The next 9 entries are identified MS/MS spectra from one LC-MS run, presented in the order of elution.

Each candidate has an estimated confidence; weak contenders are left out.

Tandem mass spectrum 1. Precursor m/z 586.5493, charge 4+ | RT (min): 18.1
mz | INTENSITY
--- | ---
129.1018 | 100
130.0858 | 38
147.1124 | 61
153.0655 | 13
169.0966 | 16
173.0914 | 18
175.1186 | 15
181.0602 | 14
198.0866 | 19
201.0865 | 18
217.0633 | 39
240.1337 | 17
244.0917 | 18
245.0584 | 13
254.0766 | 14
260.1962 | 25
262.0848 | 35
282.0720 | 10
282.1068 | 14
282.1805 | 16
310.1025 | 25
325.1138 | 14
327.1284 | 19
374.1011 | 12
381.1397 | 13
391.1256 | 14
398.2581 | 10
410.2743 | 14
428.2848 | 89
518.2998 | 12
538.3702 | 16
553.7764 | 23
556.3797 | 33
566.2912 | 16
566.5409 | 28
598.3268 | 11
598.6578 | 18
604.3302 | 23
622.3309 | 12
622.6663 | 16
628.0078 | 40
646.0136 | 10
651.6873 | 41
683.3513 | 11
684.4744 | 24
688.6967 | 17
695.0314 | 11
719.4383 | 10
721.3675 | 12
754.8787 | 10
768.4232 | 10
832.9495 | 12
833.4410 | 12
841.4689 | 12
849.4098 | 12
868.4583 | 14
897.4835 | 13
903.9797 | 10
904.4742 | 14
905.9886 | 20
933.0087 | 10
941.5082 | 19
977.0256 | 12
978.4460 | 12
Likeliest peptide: M[Oxidation]NEAAEEDRQLNNQKKPALK, probability 0.99
Elemental formula: C96H163N31O35S
Precursor error: +1.4 ppm
Matched intensity: 62%
Species: Homo sapiens
Precursor neutral mass: 2342.168 Da
Peaks accounted for: 147.11 is y1, 260.20 is y2, 428.28 is y4, 556.38 is y5, 684.47 is y6, 719.44 is y12++, 518.30 is y13+++, 841.47 is y14++, 905.99 is y15++, 604.33 is y15+++, 941.51 is y16++, 628.01 is y16+++, 977.03 is y17++, 651.69 is y17+++, 262.08 is b2, 391.13 is b3, 129.10 is y1-H2O, 130.09 is y1-NH3, 410.27 is y4-H2O, 398.26 is y7-NH3++, 832.95 is y14-NH3++, 897.48 is y15-NH3++, 198.09 is b2-CH4SO, 245.06 is b2-NH3, 327.13 is b3-CH4SO, 374.10 is b3-NH3, 169.10 is int PA, 173.09 is int EA-CO, 201.09 is int EA, 244.09 is int NE, 282.18 is int PAL

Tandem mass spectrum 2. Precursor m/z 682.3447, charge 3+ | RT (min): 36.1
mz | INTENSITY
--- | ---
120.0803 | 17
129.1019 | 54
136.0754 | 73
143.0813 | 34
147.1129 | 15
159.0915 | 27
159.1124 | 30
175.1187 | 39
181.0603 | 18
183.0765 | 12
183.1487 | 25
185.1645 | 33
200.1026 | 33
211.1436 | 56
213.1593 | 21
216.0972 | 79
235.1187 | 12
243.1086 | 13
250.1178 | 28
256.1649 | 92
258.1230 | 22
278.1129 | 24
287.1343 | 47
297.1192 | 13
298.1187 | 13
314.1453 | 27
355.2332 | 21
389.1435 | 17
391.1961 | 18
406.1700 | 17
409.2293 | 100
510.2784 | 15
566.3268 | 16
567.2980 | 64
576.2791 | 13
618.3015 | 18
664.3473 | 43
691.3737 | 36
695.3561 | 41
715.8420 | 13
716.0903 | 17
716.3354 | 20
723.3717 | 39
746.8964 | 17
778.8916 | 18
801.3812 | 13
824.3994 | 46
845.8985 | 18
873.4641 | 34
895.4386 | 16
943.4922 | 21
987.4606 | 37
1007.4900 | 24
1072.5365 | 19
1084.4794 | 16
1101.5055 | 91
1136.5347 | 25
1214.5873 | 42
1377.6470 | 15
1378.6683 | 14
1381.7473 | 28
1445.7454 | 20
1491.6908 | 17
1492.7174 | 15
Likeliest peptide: AALVAQNYINYQ[Deamidated]QGTPHR, probability 0.98
Elemental formula: C90H137N27O28
Precursor error: -0.2 ppm
Matched intensity: 56%
Species: Homo sapiens
Precursor neutral mass: 2044.012 Da
Peaks accounted for: 175.12 is y1, 409.23 is y3, 510.28 is y4, 567.30 is y5, 695.36 is y6, 824.40 is y7, 987.46 is y8, 1101.51 is y9, 1214.59 is y10, 1377.65 is y11, 1491.69 is y12, 845.90 is y14++, 895.44 is y15++, 143.08 is b2, 256.16 is b3, 355.23 is b4, 1084.48 is y9-NH3, 801.38 is y13-H2O++, 185.16 is int LV-CO, 200.10 is int AQ, 213.16 is int LV, 235.12 is int PH, 243.11 is int QN, 250.12 is int NY-CO, 278.11 is int NY, 287.13 is int QGT, 314.15 is int AQN, 391.20 is int NYI, 406.17 is int QNY, 136.08 is Imm-Y

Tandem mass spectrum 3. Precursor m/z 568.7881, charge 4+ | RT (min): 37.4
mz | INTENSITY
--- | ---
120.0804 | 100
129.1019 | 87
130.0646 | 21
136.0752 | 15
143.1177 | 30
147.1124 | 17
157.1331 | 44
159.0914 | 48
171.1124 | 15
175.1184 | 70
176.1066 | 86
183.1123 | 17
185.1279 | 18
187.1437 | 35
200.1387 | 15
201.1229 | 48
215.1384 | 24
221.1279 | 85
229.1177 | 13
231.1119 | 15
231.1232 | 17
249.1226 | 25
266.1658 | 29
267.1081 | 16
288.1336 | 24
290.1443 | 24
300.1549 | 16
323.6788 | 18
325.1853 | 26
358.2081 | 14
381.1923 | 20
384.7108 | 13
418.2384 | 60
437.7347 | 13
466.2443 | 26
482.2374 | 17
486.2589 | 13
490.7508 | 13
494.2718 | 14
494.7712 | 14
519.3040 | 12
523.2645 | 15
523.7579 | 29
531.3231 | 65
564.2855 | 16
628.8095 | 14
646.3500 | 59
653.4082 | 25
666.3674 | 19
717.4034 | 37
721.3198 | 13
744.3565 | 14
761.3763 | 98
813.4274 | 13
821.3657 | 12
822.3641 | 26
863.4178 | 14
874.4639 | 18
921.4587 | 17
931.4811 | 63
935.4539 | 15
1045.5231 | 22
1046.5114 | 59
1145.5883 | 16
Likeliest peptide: FTGIKHEWQVN[Deamidated]GLDDIKDR, probability 0.99
Elemental formula: C101H154N28O32
Precursor error: -2.2 ppm
Matched intensity: 61%
Species: Homo sapiens
Precursor neutral mass: 2271.123 Da
Peaks accounted for: 175.12 is y1, 290.14 is y2, 418.24 is y3, 531.32 is y4, 266.17 is y4++, 646.35 is y5, 323.68 is y5++, 761.38 is y6, 381.19 is y6++, 874.46 is y7, 437.73 is y7++, 931.48 is y8, 466.24 is y8++, 1046.51 is y9, 523.76 is y9++, 863.42 is y14++, 249.12 is b2, 813.43 is b7, 564.29 is b9++, 744.36 is y6-NH3, 628.81 is y11-NH3++, 231.11 is b2-H2O, 288.13 is b3-H2O, 666.37 is b6-H2O, 221.13 is a2, 143.12 is int GI-CO, 171.11 is int GI, 201.12 is int LD-CO, 229.12 is int LD, 267.11 is int HE, 120.08 is Imm-F, 159.09 is Imm-W

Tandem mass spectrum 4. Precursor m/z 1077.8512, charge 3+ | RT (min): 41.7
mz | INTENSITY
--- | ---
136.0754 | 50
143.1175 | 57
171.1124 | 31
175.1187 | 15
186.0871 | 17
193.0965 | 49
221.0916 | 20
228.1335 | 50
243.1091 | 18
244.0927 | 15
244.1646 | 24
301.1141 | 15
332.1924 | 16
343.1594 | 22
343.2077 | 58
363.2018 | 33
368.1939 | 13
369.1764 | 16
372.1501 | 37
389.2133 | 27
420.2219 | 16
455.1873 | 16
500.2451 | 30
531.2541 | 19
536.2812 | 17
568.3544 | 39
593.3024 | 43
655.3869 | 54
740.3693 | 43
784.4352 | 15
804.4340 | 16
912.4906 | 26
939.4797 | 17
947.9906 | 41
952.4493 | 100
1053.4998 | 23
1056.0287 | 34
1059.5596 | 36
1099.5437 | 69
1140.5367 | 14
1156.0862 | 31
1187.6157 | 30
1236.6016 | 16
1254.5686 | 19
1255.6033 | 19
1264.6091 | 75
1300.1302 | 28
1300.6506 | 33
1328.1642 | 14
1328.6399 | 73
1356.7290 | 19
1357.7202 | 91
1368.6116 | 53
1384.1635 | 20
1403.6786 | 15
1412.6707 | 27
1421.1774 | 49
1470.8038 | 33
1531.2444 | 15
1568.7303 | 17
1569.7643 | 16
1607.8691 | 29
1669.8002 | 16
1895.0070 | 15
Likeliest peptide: GIGYGQGAGC[Carbamidomethyl]LSTDTGEHLGLQFQQ[Deamidated]SPKPAR, probability 0.95; else GIGYGQGAGC[Carbamidomethyl]LSTDTGEHLGLQFQ[Deamidated]QSPKPAR, probability 0.05
These differ only in where the modification sits.
Elemental formula: C138H215N41O47S
Precursor error: -3.0 ppm
Matched intensity: 61%
Species: Homo sapiens
Precursor neutral mass: 3230.532 Da
Peaks accounted for under the best match: 175.12 is y1, 343.21 is y3, 568.35 is y5, 655.39 is y6, 784.44 is y7, 912.49 is y8, 1059.56 is y9, 1187.62 is y10, 1357.72 is y12, 1470.80 is y13, 1607.87 is y14, 804.43 is y14++, 947.99 is y17++, 1056.03 is y19++, 1099.54 is y20++, 1156.09 is y21++, 1264.61 is y23++, 1300.13 is y24++, 1328.64 is y25++, 1421.18 is y27++, 171.11 is b2, 228.13 is b3, 939.48 is y17-NH3++, 1255.60 is y23-H2O++, 1384.16 is y26-NH3++, 1412.67 is y27-NH3++, 143.12 is a2, 186.09 is int GQ, 193.10 is int GY-CO, 221.09 is int GY, 243.11 is int GQG, 136.08 is Imm-Y

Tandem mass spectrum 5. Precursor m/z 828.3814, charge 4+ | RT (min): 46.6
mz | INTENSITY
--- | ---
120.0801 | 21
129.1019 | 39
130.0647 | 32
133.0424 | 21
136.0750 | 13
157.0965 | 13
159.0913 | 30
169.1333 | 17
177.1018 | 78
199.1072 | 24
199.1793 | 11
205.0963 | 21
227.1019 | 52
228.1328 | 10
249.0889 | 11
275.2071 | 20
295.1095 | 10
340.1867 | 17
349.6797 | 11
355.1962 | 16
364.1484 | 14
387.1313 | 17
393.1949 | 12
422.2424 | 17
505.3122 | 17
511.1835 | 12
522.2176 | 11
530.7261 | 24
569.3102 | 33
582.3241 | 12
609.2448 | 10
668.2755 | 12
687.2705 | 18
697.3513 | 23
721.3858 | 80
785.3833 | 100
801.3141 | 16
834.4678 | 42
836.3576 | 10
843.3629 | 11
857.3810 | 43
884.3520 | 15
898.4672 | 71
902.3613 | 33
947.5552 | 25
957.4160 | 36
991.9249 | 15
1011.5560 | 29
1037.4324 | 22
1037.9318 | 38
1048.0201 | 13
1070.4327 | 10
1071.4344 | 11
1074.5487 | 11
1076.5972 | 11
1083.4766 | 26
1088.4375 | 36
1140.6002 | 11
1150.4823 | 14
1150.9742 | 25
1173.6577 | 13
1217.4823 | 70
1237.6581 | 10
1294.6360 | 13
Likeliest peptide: GFSEEHNTWEPEKNLDC[Carbamidomethyl]PELISEFM[Oxidation]KK, probability 0.99
Elemental formula: C145H216N36O49S2
Precursor error: +0.2 ppm
Matched intensity: 81%
Species: Homo sapiens
Precursor neutral mass: 3309.496 Da
Peaks accounted for: 275.21 is y2, 422.24 is y3, 569.31 is y4, 349.68 is y5++, 785.38 is y6, 393.19 is y6++, 898.47 is y7, 1011.56 is y8, 1140.60 is y9, 205.10 is b2, 687.27 is b6, 801.31 is b7, 902.36 is b8, 1088.44 is b9, 1217.48 is b10, 609.24 is b10++, 843.36 is b14++, 957.42 is b16++, 1037.43 is b17++, 1150.48 is b19++, 129.10 is y1-H2O, 505.31 is y4-CH4SO, 721.39 is y6-CH4SO, 834.47 is y7-CH4SO, 947.56 is y8-CH4SO, 1076.60 is y9-CH4SO, 884.35 is b8-H2O, 1070.43 is b9-H2O, 177.10 is a2, 199.11 is int EP-CO, 227.10 is int EP, 228.13 is int NL, 295.11 is int FM[Oxidation], 340.19 is int PEL, 355.20 is int PEK, 364.15 is int FSE, 387.13 is int C[Carbamidomethyl]PE, 511.18 is int SEFM[Oxidation], 582.32 is int PEKNL, 697.35 is int PEKNLD, 120.08 is Imm-F, 133.04 is Imm-C(cam), 159.09 is Imm-W, 1037.93 is b17++ iso1, 1071.43 is b9-H2O iso1, 1150.97 is b19++ iso1

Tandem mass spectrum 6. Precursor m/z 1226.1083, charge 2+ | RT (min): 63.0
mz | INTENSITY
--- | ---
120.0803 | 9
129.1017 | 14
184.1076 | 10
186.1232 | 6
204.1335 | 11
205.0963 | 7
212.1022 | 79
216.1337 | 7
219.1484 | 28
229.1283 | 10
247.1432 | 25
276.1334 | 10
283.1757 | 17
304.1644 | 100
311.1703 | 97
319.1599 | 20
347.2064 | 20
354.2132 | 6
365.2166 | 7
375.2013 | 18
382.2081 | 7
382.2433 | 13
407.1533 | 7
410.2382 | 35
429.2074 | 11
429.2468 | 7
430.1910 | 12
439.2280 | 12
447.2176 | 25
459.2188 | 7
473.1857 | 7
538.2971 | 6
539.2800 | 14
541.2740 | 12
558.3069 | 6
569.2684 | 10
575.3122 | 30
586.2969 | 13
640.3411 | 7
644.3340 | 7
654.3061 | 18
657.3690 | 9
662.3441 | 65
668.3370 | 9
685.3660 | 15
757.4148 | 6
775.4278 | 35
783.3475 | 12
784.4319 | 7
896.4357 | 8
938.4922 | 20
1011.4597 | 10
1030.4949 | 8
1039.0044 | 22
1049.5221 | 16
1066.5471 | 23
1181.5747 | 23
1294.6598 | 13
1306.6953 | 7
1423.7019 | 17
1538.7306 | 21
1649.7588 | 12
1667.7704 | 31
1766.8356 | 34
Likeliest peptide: VFGAPNVVEDEIDQYLSKQDGK, probability 0.99
Elemental formula: C108H167N27O38
Precursor error: +2.2 ppm
Matched intensity: 88%
Species: Homo sapiens
Precursor neutral mass: 2450.202 Da
Peaks accounted for: 204.13 is y2, 319.16 is y3, 447.22 is y4, 575.31 is y5, 662.34 is y6, 775.43 is y7, 938.49 is y8, 1066.55 is y9, 1181.57 is y10, 1294.66 is y11, 1423.70 is y12, 1538.73 is y13, 1667.77 is y14, 1766.84 is y15, 1039.00 is y18++, 247.14 is b2, 304.16 is b3, 375.20 is b4, 586.30 is b6, 685.37 is b7, 784.43 is b8, 129.10 is y1-H2O, 186.12 is y2-H2O, 429.21 is y4-H2O, 430.19 is y4-NH3, 644.33 is y6-H2O, 757.41 is y7-H2O, 1049.52 is y9-NH3, 1649.76 is y14-H2O, 1030.49 is y18-NH3++, 569.27 is b6-NH3, 668.34 is b7-NH3, 219.15 is a2, 347.21 is a4, 657.37 is a7, 184.11 is int PN-CO, 205.10 is int FG, 212.10 is int PN, 216.13 is int SK, 276.13 is int FGA, 311.17 is int PNV, 382.21 is int APNV, 407.15 is int DQY, 410.24 is int PNVV, 459.22 is int SKQD, 473.19 is int VEDE, 539.28 is int PNVVE, 654.31 is int PNVVED, 120.08 is Imm-F

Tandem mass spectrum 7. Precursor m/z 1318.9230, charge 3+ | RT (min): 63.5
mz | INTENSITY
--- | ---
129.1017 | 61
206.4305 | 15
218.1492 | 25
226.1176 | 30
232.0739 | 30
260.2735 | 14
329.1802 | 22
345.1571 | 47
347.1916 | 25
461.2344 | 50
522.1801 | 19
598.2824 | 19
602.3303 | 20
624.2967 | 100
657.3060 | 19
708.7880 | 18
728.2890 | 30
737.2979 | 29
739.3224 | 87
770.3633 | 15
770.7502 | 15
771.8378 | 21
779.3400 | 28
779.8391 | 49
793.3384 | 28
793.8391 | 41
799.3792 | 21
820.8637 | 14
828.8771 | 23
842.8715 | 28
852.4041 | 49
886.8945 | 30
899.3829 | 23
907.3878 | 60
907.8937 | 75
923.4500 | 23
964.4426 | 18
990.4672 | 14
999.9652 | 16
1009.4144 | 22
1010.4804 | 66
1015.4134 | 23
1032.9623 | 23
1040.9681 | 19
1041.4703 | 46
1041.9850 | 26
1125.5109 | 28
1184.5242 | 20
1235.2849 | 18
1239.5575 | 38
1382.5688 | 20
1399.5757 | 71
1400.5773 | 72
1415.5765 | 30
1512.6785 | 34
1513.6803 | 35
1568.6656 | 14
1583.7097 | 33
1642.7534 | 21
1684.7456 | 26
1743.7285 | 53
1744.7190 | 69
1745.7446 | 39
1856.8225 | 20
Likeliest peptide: [Carbamyl]-DDKPVNC[Carbamidomethyl]HQYDGLVELATIC[Carbamidomethyl]ALC[Carbamidomethyl]NDSALDYNEAK, probability 0.98
Elemental formula: C165H256N46O61S3
Precursor error: -0.9 ppm
Matched intensity: 72%
Species: Homo sapiens
Precursor neutral mass: 3953.747 Da
Peaks accounted for: 218.15 is y2, 347.19 is y3, 461.23 is y4, 624.30 is y5, 739.32 is y6, 852.40 is y7, 923.45 is y8, 1010.48 is y9, 1125.51 is y10, 1239.56 is y11, 1399.58 is y12, 1512.68 is y13, 1583.71 is y14, 1743.73 is y15, 1856.82 is y16, 598.28 is b5, 1009.41 is b8, 1415.58 is b11, 793.34 is b13++, 1684.75 is b14, 842.87 is b14++, 907.39 is b15++, 129.10 is y1-H2O, 329.18 is y3-H2O, 1382.57 is y12-NH3, 728.29 is b12-NH3++, 1568.67 is b13-NH3, 990.47 is b17-H2O++, 1040.97 is b18-H2O++, 1041.47 is b18-NH3++, 232.07 is int C[Carbamidomethyl]A, 345.16 is int IC[Carbamidomethyl]A, 522.18 is int DYNE, 793.84 is b13++ iso1, 907.89 is b15++ iso1, 1400.58 is y12 iso1, 1513.68 is y13 iso1, 1744.72 is y15 iso1

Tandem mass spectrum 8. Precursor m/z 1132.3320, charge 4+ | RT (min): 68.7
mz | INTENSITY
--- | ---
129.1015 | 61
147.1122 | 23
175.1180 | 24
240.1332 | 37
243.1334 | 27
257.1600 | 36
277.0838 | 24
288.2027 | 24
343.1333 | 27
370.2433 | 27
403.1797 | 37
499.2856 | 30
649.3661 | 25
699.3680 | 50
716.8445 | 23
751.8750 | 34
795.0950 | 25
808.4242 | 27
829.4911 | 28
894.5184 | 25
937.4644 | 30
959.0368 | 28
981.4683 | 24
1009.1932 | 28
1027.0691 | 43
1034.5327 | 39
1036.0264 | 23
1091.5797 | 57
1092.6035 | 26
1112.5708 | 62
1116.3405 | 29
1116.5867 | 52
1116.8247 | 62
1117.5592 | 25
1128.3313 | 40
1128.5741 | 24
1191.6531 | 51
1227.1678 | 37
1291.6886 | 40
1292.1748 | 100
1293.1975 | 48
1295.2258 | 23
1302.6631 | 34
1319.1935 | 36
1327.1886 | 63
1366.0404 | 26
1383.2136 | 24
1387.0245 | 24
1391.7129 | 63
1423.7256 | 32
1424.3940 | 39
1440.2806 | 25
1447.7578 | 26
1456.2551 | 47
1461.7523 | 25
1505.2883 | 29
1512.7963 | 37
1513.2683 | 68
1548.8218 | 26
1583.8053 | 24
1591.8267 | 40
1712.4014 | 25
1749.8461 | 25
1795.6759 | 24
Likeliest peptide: KQLEAEKM[Oxidation]ELQSALEEAEASLEHEEGKILRAQLEFNQIK, probability 0.90
Elemental formula: C195H321N53O68S
Precursor error: -0.5 ppm
Matched intensity: 46%
Species: Homo sapiens
Precursor neutral mass: 4525.299 Da
Peaks accounted for: 147.11 is y1, 649.37 is y5, 829.49 is y14++, 1027.07 is y17++, 1091.58 is y18++, 1191.65 is y20++, 1227.17 is y21++, 1291.69 is y22++, 1327.19 is y23++, 1391.71 is y24++, 1456.26 is y25++, 1512.80 is y26++, 1591.83 is y28++, 1712.40 is y30++, 257.16 is b2, 370.24 is b3, 499.29 is b4, 699.37 is b6, 751.88 is b13++, 808.42 is b14++, 937.46 is b16++, 129.10 is y1-H2O, 1383.21 is y24-NH3++, 1447.76 is y25-NH3++, 240.13 is b2-NH3, 1116.34 is precursor-CH4SO++++, 1116.59 is precursor-CH4SO++++ iso1

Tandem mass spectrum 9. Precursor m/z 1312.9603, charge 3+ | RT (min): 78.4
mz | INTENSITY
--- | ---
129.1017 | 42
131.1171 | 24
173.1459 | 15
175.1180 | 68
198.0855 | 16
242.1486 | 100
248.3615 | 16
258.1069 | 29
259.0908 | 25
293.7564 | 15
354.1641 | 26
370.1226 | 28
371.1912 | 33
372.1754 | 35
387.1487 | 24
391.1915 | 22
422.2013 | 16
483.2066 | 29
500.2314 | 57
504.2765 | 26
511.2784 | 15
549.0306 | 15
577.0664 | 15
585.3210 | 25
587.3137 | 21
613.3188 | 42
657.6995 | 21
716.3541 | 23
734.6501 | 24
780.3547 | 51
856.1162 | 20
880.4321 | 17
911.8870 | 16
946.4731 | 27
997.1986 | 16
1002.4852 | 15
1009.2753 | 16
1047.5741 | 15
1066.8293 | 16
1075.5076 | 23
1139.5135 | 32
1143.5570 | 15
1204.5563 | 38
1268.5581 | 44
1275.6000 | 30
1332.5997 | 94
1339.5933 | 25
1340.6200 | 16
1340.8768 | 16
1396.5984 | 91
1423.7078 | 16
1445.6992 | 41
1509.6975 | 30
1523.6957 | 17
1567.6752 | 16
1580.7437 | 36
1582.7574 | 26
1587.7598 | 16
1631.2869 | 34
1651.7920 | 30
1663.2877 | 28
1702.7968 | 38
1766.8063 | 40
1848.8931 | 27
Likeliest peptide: LQEELSQAESTIDELKEQVDAALGAEEMVEM[Oxidation]LTDR, probability 0.90
Elemental formula: C163H270N42O66S2
Precursor error: +2.2 ppm
Matched intensity: 60%
Species: Homo sapiens
Precursor neutral mass: 3935.859 Da
Peaks accounted for: 175.12 is y1, 391.19 is y3, 504.28 is y4, 780.35 is y6, 1139.51 is y9, 1268.56 is y10, 1339.59 is y11, 1396.60 is y12, 1509.70 is y13, 1580.74 is y14, 1651.79 is y15, 1766.81 is y16, 242.15 is b2, 371.19 is b3, 500.23 is b4, 613.32 is b5, 1143.56 is b20++, 587.31 is y5-CH4SO, 716.35 is y6-CH4SO, 1075.51 is y9-CH4SO, 1204.56 is y10-CH4SO, 1445.70 is y13-CH4SO, 1587.76 is y15-CH4SO, 1702.80 is y16-CH4SO, 354.16 is b3-NH3, 483.21 is b4-NH3, 585.32 is a5, 258.11 is int QE, 259.09 is int EE, 372.18 is int EEL, 387.15 is int QEE

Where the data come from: The sample derives from Homo sapiens. Sample details: clinical group: histologically normal; time: fetal; material: heart; extract: basic reversed-phase peptide fractionation; method: basic reversed-phase fractionation, LTQ Orbitrap Elite; fraction: 03. Proteins were proteolysed with trypsin. Fragmentation mode: HCD.